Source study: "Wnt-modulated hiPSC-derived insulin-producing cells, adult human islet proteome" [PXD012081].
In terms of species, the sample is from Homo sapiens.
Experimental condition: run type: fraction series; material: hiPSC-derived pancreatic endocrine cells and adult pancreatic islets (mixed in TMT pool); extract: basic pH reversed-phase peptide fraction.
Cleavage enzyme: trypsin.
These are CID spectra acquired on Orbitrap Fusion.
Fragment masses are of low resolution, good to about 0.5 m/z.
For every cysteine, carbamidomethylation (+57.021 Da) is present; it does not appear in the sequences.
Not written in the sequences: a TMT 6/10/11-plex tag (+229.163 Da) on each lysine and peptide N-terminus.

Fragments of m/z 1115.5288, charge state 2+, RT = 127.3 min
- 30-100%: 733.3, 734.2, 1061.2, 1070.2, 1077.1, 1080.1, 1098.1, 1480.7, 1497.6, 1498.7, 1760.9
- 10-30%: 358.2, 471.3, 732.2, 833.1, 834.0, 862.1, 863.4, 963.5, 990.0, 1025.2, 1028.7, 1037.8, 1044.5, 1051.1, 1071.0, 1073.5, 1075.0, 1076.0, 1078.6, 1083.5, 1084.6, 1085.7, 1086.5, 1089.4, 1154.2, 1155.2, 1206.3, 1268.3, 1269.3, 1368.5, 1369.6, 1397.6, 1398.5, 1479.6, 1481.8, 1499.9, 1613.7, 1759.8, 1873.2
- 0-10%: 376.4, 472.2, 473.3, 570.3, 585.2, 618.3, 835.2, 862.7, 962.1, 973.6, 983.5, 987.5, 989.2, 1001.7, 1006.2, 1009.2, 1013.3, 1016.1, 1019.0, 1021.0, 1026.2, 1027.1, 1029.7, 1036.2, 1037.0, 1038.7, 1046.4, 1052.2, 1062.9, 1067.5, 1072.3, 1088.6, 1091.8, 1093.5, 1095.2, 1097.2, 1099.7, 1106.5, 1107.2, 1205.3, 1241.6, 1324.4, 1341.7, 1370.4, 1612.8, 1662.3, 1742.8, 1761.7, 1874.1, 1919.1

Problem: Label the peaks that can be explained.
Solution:
b10+	1498.7
b4+	733.3
b4+ 13C	734.2
y11+	1497.6
b10-H2O+ or y11-NH3+	1480.7
b10+ 13C	1499.9
y13+	1759.8
a9+	1369.6
y10+	1368.5
b2+	471.3
b9+	1397.6
b1+	358.2
b14++	1028.7
y11-H2O+	1479.6
y5+	732.2
y13-NH3+	1742.8
b3+	618.3
b5+	862.7
y4+	585.2
y12+	1612.8
p-H2O++	1106.5

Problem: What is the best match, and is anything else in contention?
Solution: QIFDEYENETFLCHR
Est. probability: 0.99